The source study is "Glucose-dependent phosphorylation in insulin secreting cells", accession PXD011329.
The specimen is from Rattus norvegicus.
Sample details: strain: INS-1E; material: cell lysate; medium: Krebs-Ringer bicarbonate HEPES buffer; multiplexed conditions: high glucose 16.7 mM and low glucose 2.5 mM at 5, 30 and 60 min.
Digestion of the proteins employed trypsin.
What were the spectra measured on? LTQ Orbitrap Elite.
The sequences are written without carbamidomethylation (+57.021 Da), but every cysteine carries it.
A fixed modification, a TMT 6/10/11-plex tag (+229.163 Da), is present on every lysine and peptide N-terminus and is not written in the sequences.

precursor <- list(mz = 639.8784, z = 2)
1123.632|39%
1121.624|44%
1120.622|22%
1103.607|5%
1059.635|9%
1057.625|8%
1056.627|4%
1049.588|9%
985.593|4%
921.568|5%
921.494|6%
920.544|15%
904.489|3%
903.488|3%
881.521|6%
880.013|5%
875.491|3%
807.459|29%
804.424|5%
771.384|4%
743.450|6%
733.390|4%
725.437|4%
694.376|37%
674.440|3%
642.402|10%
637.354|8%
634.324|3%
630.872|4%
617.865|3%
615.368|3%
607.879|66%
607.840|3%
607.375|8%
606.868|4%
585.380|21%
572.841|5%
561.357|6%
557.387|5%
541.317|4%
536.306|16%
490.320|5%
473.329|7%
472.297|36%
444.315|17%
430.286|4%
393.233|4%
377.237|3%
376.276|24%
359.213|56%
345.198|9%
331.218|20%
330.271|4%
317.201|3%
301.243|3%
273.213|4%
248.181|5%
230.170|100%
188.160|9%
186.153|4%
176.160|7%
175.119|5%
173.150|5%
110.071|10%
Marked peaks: y1 376.276, y2 536.306, y3 637.354, y4 694.376, y5 807.459, y6 920.544, b1 359.213, b2 472.297, b3 585.380, b4 642.402, b5 743.450, b6 903.488, b5-H2O 725.437, a1 331.218, a3 557.387, a6 875.491, parent-H2O++ 630.872, intact tag 230.170, b6 M+1 904.489
Suggested sequence: EILGTCK
Match probability: 0.99
Chemical formula: C50[13C]8H101N11[15N]2O16S
Theoretical neutral mass: 1277.7419 Da
Precursor error: +0.3 ppm
Cleavages seen: 6 of 6
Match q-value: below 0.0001
Species: Rattus norvegicus